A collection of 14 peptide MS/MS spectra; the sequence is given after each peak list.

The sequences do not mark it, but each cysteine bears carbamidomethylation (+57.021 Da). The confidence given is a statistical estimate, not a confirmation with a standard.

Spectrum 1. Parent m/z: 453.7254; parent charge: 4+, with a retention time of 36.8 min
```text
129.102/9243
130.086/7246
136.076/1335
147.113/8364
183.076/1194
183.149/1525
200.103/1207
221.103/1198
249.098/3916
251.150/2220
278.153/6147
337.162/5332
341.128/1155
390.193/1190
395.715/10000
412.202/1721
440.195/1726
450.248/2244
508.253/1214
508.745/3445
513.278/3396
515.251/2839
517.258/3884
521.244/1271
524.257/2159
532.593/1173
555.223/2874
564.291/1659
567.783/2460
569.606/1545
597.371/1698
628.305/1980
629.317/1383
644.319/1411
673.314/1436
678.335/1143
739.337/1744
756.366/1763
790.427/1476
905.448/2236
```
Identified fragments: [(395.715, "y6(2+)"), (129.102, "y1-H2O"), (147.113, "y1"), (130.086, "y1-NH3"), (278.153, "y2"), (337.162, "b3"), (517.258, "y8(2+)"), (508.745, "y8-NH3(2+)"), (513.278, "int. QDLR"), (567.783, "y9(2+)"), (450.248, "b4"), (905.448, "y7"), (251.150, "int. HL"), (564.291, "b5"), (790.427, "y6"), (673.314, "y11-NH3(2+)"), (521.244, "y4"), (508.253, "y8-H2O(2+)"), (200.103, "b2"), (183.076, "b2-NH3"), (390.193, "b7(2+)"), (678.335, "b6")]
Leading candidate: AQHLNNTQDLRNEMK (99%)
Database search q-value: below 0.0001 | From protein: Protein FAM76A isoform X1 (LOC113500895, A0A7E5WA88) | Organism: Trichoplusia ni | Measured neutral mass: 1810.872 Da

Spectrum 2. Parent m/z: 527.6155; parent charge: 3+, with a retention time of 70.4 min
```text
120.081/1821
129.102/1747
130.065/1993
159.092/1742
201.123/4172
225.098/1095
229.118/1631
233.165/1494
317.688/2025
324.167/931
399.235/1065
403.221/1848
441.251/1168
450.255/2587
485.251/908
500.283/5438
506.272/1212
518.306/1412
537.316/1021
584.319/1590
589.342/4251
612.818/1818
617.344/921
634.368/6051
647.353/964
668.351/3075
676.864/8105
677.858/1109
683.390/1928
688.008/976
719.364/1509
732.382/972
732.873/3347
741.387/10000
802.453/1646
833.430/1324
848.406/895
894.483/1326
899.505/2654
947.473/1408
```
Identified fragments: [(741.387, "y11(2+)"), (676.864, "y10(2+)"), (634.368, "y5"), (201.123, "a2"), (732.873, "y11-NH3(2+)"), (668.351, "y10-NH3(2+)"), (317.688, "y5(2+)"), (120.081, "imm F"), (129.102, "y1-H2O"), (159.092, "imm W"), (229.118, "b2"), (947.473, "b7"), (833.430, "b6"), (537.316, "y4"), (732.382, "y11-H2O(2+)"), (647.353, "b5"), (617.344, "y5-NH3")]
Leading candidate: VEYRVWNPFRSK (99%)
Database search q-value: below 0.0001 | From protein: rRNA 2'-O-methyltransferase fibrillarin (LOC113505088, A0A7E5WRK5) | Organism: Trichoplusia ni | Measured neutral mass: 1579.825 Da

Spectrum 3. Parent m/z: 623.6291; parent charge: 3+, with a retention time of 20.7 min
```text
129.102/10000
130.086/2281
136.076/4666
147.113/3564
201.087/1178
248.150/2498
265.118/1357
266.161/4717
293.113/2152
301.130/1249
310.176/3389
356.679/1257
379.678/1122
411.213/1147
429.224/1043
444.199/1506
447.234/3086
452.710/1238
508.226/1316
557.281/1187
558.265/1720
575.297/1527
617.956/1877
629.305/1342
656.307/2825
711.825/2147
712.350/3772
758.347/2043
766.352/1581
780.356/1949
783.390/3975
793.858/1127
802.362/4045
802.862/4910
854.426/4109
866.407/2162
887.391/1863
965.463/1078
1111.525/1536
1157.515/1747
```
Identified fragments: [(129.102, "y1-H2O"), (802.862, "y13(2+) M+1"), (266.161, "b2"), (136.076, "imm Y"), (854.426, "y7"), (802.362, "y13(2+)"), (783.390, "y6"), (712.350, "y5"), (147.113, "y1"), (310.176, "y2"), (447.234, "y3"), (656.307, "y11(2+)"), (248.150, "b2-H2O"), (130.086, "y1-NH3"), (866.407, "y14(2+)"), (293.113, "int. YE"), (711.825, "b12(2+)"), (758.347, "b6"), (780.356, "b13(2+)"), (617.956, "prec-NH3(3+)"), (887.391, "b7"), (1157.515, "b10"), (558.265, "b4"), (1111.525, "y9"), (575.297, "y4"), (444.199, "b7(2+)"), (265.118, "int. YE-CO"), (629.305, "b5"), (508.226, "b8(2+)"), (356.679, "y5(2+)"), (301.130, "int. HY"), (557.281, "y4-H2O"), (201.087, "int. EA"), (411.213, "b3-H2O"), (379.678, "b6(2+)"), (965.463, "y8-NH3"), (429.224, "b3")]
Leading candidate: HKYEAEEQAAHQHYK (99%)
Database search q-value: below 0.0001 | From protein: Breast cancer metastasis-suppressor 1-like protein (LOC113503653, A0A7E5WMY6) | Organism: Trichoplusia ni | Measured neutral mass: 1867.865 Da

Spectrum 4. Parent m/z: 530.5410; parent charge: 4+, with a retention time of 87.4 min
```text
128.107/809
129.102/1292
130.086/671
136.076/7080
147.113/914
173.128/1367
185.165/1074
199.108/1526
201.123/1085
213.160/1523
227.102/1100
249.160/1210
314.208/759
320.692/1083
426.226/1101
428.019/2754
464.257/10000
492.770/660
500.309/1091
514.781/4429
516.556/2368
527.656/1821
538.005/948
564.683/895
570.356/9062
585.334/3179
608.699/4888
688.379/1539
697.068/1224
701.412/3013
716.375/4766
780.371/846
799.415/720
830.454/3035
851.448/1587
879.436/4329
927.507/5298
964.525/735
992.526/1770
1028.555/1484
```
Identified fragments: [(464.257, "y8(2+)"), (136.076, "imm Y"), (927.507, "y8"), (716.375, "b6"), (514.781, "y9(2+)"), (879.436, "b7"), (585.334, "b5"), (830.454, "y7"), (701.412, "y6"), (992.526, "b8"), (851.448, "a7"), (688.379, "a6"), (199.108, "int. TP"), (213.160, "int. LV"), (1028.555, "y9"), (173.128, "int. VT-CO"), (129.102, "y1-H2O"), (227.102, "int. PE"), (201.123, "int. VT"), (185.165, "int. LV-CO"), (147.113, "y1"), (314.208, "int. LVT"), (964.525, "a8"), (130.086, "y1-NH3")]
Leading candidate: VSRLEMYLVTPEGLRPMK (99%)
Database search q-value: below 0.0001 | From protein: DNA damage-binding protein 1 (LOC113492460, A0A7E5VBV3) | Organism: Trichoplusia ni | Measured neutral mass: 2118.135 Da

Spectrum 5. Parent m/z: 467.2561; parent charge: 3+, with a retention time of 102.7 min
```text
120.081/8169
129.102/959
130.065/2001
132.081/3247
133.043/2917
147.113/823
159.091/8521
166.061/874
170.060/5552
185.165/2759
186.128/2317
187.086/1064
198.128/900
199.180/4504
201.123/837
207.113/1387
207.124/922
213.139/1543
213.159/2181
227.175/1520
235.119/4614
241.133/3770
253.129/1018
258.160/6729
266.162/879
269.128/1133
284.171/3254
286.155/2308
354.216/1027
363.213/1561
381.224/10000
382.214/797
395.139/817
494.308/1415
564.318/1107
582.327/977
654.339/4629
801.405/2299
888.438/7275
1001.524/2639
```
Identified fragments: [(381.224, "y3"), (159.091, "imm W"), (120.081, "imm F"), (888.438, "y7"), (258.160, "a2"), (654.339, "y5"), (235.119, "int. PH"), (199.180, "int. LL-CO"), (284.171, "y2"), (133.043, "imm C(cam)"), (185.165, "int. VL-CO"), (1001.524, "y8"), (286.155, "b2"), (801.405, "y6"), (213.159, "int. VL"), (363.213, "y3-H2O"), (227.175, "int. LL"), (494.308, "y4"), (129.102, "y1-H2O"), (207.124, "int. PH-CO"), (266.162, "y2-H2O"), (201.123, "int. LS"), (147.113, "y1"), (395.139, "int. SFC")]
Leading candidate: WVLLSFCLPHK (99%)
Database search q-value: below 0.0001 | From protein: GATOR complex protein NPRL3 (LOC113496034, A0A7E5VRX3) | Organism: Trichoplusia ni | Measured neutral mass: 1398.746 Da

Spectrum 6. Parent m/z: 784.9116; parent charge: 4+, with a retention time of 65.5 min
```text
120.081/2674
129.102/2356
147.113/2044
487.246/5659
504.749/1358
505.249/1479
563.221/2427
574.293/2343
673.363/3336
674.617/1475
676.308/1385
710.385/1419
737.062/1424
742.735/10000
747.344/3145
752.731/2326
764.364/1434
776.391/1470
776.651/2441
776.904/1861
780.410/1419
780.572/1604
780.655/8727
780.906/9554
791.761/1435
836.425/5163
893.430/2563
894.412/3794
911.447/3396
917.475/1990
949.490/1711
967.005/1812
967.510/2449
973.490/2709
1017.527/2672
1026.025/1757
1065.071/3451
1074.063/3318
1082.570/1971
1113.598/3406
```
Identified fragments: [(742.735, "y21(3+)"), (780.906, "prec-NH3(4+) M+1"), (780.655, "prec-NH3(4+)"), (487.246, "y8(2+)"), (836.425, "y7"), (894.412, "b9-NH3"), (1065.071, "y20(2+)"), (1113.598, "y21(2+)"), (911.447, "b9"), (673.363, "y6"), (1074.063, "b22-NH3(2+)"), (747.344, "b8-NH3"), (973.490, "y8"), (120.081, "imm F"), (1017.527, "b21-NH3(2+)"), (893.430, "b9-H2O"), (967.510, "y18(2+) M+1"), (563.221, "b6-NH3"), (129.102, "y1-H2O"), (574.293, "y5"), (147.113, "y1"), (917.475, "y17(2+)"), (1082.570, "b22(2+)"), (967.005, "y18(2+)"), (1026.025, "b21(2+)"), (505.249, "b10(2+) M+1"), (791.761, "y22(3+)"), (764.364, "b8"), (710.385, "y20(3+)"), (780.410, "prec-H2O(4+)"), (676.308, "b7-NH3"), (504.749, "b10(2+)")]
Leading candidate: QGGAEHLAFPPVVAGGPRATHIHYVANNQK (90%)
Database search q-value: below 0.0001 | From protein: Xaa-Pro aminopeptidase 3 (LOC113494580, A0A7E5VKQ5) | Organism: Trichoplusia ni | Measured neutral mass: 3135.617 Da

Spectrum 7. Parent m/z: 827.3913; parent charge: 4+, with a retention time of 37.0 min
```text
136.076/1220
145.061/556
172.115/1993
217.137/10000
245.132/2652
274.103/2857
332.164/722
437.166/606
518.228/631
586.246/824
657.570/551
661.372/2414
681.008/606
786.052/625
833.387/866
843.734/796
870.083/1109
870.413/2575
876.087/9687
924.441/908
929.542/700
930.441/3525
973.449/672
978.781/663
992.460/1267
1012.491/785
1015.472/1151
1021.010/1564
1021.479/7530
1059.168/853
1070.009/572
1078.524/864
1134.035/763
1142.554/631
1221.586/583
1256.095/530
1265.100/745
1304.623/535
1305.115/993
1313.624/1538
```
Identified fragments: [(217.137, "a2"), (876.087, "y24(3+)"), (1021.479, "y28(3+)"), (930.441, "y25(3+)"), (274.103, "int. SGE"), (245.132, "b2"), (661.372, "y10(2+)"), (1021.010, "y18(2+)"), (1313.624, "y24(2+)"), (992.460, "y27(3+)"), (136.076, "imm Y"), (1305.115, "y24-NH3(2+)"), (1078.524, "y19(2+)"), (1059.168, "y29(3+)"), (586.246, "int. PSSAQD"), (843.734, "y23(3+)"), (1012.491, "y18-NH3(2+)"), (1134.035, "y20-NH3(2+)"), (1265.100, "y23(2+)"), (332.164, "b3"), (973.449, "y26(3+)"), (518.228, "b5"), (1142.554, "y20(2+)"), (437.166, "int. SGEY"), (681.008, "y18(3+)"), (1221.586, "y22(2+)"), (1070.009, "y19-NH3(2+)"), (145.061, "int. SG"), (1304.623, "y24-H2O(2+)"), (1256.095, "y23-H2O(2+)")]
Leading candidate: MLSGEYPSSAQDNSSSSAADTRRRHHPFSK (90%)
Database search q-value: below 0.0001 | From protein: Rho GTPase-activating protein 190 isoform X1 (LOC113498072, A0A7E5VZJ4) | Organism: Trichoplusia ni | Measured neutral mass: 3305.536 Da

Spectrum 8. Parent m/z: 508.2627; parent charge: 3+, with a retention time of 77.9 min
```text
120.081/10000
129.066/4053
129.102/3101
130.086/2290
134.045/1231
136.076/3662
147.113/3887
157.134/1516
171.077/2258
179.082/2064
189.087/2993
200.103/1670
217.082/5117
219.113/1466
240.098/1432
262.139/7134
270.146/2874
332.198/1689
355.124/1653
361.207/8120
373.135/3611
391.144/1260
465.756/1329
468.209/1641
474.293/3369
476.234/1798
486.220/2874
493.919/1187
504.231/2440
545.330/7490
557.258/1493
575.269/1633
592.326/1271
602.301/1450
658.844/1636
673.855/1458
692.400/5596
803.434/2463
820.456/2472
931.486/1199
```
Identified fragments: [(120.081, "imm F"), (361.207, "y3"), (545.330, "y5"), (262.139, "y2"), (692.400, "y6"), (217.082, "b2"), (147.113, "y1"), (373.135, "b4-H2O"), (474.293, "y4"), (129.102, "y1-H2O"), (189.087, "a2"), (486.220, "b5-H2O"), (820.456, "y7"), (803.434, "y7-NH3"), (504.231, "b5"), (130.086, "y1-NH3"), (476.234, "a5"), (332.198, "int. FAI"), (200.103, "int. AQ"), (575.269, "b6"), (557.258, "b6-H2O"), (219.113, "int. FA"), (465.756, "y8-H2O(2+)"), (391.144, "b4"), (931.486, "y8-NH3")]
Leading candidate: TDSSLAQQFAIVDK (99%)
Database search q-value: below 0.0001 | From protein: Protein 4.1 homolog isoform X1 (LOC113494423, A0A7E5VJS5) | Organism: Trichoplusia ni | Measured neutral mass: 1521.766 Da

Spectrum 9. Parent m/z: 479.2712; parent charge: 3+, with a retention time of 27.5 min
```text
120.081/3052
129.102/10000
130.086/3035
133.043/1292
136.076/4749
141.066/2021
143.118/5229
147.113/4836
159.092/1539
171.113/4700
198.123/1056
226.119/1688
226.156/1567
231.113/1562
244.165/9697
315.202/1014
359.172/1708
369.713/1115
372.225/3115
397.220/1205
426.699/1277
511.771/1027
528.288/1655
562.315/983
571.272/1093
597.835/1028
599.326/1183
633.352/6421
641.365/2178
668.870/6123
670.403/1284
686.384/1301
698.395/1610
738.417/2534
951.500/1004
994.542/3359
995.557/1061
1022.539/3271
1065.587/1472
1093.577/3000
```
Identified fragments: [(129.102, "y1-H2O"), (244.165, "y2"), (633.352, "y14(2+)"), (668.870, "y15(2+)"), (143.118, "a2"), (147.113, "y1"), (171.113, "b2"), (130.086, "y1-NH3"), (738.417, "y8"), (641.365, "y7"), (698.395, "b8"), (226.156, "y2-H2O"), (670.403, "a8"), (369.713, "y8(2+)"), (597.835, "y13(2+)"), (315.202, "y3"), (562.315, "y12(2+)")]
Leading candidate: VAAASRAAPPASAAPK (99%)
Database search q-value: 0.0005 | From protein: Uncharacterized protein LOC113503913 isoform X1 (LOC113503913, A0A7E5WM65) | Organism: Trichoplusia ni | Measured neutral mass: 1434.792 Da

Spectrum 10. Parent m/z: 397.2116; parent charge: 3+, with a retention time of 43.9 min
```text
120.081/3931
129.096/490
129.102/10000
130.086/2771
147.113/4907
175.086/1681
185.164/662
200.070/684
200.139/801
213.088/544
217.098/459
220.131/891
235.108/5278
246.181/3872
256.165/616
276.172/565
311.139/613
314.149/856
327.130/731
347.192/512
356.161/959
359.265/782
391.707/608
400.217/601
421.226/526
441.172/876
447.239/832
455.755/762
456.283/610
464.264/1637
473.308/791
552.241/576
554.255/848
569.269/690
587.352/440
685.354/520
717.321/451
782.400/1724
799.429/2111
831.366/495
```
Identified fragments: [(129.102, "y1-H2O"), (235.108, "a2"), (147.113, "y1"), (120.081, "imm F"), (246.181, "y2"), (130.086, "y1-NH3"), (799.429, "y7"), (782.400, "y7-NH3"), (464.264, "y8(2+)"), (441.172, "int. PDNN"), (554.255, "int. PDNNI"), (473.308, "y4"), (359.265, "y3"), (455.755, "y8-NH3(2+)"), (327.130, "int. PDN"), (456.283, "y4-NH3"), (391.707, "y7-NH3(2+)"), (400.217, "y7(2+)"), (276.172, "int. FK"), (213.088, "int. PD"), (685.354, "y6-NH3"), (831.366, "b7"), (717.321, "b6"), (587.352, "y5")]
Leading candidate: DFKPDNNIVK (99%)
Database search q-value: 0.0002 | From protein: Uncharacterized protein LOC113495061 isoform X1 (LOC113495061, A0A7E5VME9) | Organism: Trichoplusia ni | Measured neutral mass: 1188.613 Da

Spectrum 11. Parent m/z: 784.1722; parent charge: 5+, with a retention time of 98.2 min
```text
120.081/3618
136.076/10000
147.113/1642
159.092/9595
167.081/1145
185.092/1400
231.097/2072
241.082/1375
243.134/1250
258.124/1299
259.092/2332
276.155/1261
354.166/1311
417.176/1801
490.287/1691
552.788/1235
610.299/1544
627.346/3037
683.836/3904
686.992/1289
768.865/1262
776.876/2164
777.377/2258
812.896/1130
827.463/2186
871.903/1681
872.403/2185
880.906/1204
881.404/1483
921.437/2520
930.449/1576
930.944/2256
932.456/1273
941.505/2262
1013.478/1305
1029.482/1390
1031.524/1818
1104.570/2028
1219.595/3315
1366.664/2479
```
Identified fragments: [(136.076, "imm Y"), (159.092, "imm W"), (683.836, "y11(2+)"), (120.081, "imm F"), (1219.595, "y10"), (627.346, "y5"), (921.437, "b16-H2O(2+)"), (1366.664, "y11"), (259.092, "b2"), (941.505, "y8"), (777.377, "y12(2+) M+1"), (930.944, "b16(2+) M+1"), (827.463, "y7"), (872.403, "b15-NH3(2+)"), (776.876, "y12(2+)"), (231.097, "a2"), (1104.570, "y9"), (490.287, "y4"), (871.903, "b15-H2O(2+)"), (147.113, "y1"), (930.449, "b16(2+)"), (610.299, "y10(2+)"), (881.404, "b15(2+) M+1"), (185.092, "int. PS"), (1029.482, "y17(2+)"), (241.082, "b2-H2O"), (354.166, "b3-H2O"), (1013.478, "b18-H2O(2+)"), (258.124, "int. AW"), (276.155, "y2"), (243.134, "int. EL"), (552.788, "y9(2+)"), (880.906, "b15(2+)"), (167.081, "int. PS-H2O")]
Leading candidate: EELEDNVTDQTHHIVVPSYSAWFDYNSIHTIEK (90%)
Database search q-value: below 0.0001 | From protein: SWI/SNF complex subunit SMARCC2 (LOC113499562, A0A7E5W5W6) | Organism: Trichoplusia ni | Measured neutral mass: 3915.825 Da

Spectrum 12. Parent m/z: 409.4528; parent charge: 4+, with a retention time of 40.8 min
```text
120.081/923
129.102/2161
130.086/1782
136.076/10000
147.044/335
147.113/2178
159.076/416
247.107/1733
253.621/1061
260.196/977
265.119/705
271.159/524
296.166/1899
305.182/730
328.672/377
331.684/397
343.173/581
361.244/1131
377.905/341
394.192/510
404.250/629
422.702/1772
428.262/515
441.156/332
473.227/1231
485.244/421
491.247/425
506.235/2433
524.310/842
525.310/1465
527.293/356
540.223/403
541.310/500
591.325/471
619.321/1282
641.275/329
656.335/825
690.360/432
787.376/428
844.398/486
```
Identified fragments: [(136.076, "imm Y"), (506.235, "b4"), (147.113, "y1"), (129.102, "y1-H2O"), (130.086, "y1-NH3"), (422.702, "y8(2+)"), (619.321, "b5"), (473.227, "y9(2+)"), (253.621, "b4(2+)"), (656.335, "y6"), (305.182, "y3"), (404.250, "y4"), (343.173, "int. ARD"), (271.159, "y5(2+)"), (394.192, "y7(2+)"), (541.310, "y5"), (844.398, "y8"), (591.325, "a5"), (690.360, "b6"), (787.376, "y7"), (491.247, "y14(3+)"), (159.076, "int. TG"), (328.672, "y6(2+)"), (441.156, "int. GMDH")]
Leading candidate: YARDIATGMDHVSAK (99%)
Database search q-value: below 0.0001 | From protein: non-specific protein-tyrosine kinase (LOC113495033, A0A7E5VM51) | Organism: Trichoplusia ni | Measured neutral mass: 1633.782 Da

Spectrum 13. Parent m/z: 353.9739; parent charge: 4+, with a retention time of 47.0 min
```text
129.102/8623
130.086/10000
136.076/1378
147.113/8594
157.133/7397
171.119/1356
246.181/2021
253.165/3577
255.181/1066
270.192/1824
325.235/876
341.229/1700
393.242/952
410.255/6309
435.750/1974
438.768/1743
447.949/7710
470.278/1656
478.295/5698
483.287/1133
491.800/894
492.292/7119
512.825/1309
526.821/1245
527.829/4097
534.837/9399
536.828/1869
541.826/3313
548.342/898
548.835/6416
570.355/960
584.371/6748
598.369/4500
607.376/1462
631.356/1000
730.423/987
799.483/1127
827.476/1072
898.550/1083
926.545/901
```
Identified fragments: [(130.086, "y1-NH3"), (129.102, "y1-H2O"), (147.113, "y1"), (447.949, "y11(3+)"), (157.133, "a2"), (410.255, "y10(3+)"), (246.181, "y2"), (536.828, "y9(2+)"), (270.192, "int. IR"), (438.768, "y7(2+)"), (341.229, "b3"), (136.076, "imm Y"), (171.119, "b3(2+)")]
Leading candidate: AIRPVYRPTIVK (99%)
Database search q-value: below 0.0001 | From protein: 60S ribosomal protein L32 (LOC113505587, A0A7E5WVI9) | Organism: Trichoplusia ni | Measured neutral mass: 1411.866 Da

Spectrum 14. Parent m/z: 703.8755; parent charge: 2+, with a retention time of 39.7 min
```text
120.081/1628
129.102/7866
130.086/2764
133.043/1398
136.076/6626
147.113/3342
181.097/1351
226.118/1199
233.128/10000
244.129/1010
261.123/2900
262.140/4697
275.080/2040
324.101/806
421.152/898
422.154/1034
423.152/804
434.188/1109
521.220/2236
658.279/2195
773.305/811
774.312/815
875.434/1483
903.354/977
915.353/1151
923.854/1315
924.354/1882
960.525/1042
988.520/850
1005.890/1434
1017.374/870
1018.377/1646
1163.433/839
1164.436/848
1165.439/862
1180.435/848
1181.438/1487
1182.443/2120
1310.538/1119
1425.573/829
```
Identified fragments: [(129.102, "y1-H2O"), (136.076, "imm Y"), (147.113, "y1"), (130.086, "y1-NH3"), (875.434, "b8"), (960.525, "a9"), (988.520, "b9")]
Leading candidate: GGRYLEAQIQGSK (90%)
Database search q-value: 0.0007 | From protein: Cytokine-like nuclear factor N-PAC (LOC113502935, A0A7E5WIG1) | Organism: Trichoplusia ni | Measured neutral mass: 1405.736 Da

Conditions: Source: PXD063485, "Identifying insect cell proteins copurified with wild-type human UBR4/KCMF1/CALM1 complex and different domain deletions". Species: Trichoplusia ni. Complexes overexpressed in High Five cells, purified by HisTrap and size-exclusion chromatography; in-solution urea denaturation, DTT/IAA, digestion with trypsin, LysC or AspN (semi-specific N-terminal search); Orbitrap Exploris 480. Sample details: strain: High Five cells; material: purified recombinant human UBR4/KCMF1/CALM1 complex with copurified insect proteins; extract: HisTrap affinity and size-exclusion purification. The proteins had been digested by trypsin. Run on Orbitrap Exploris 480, fragmented with HCD.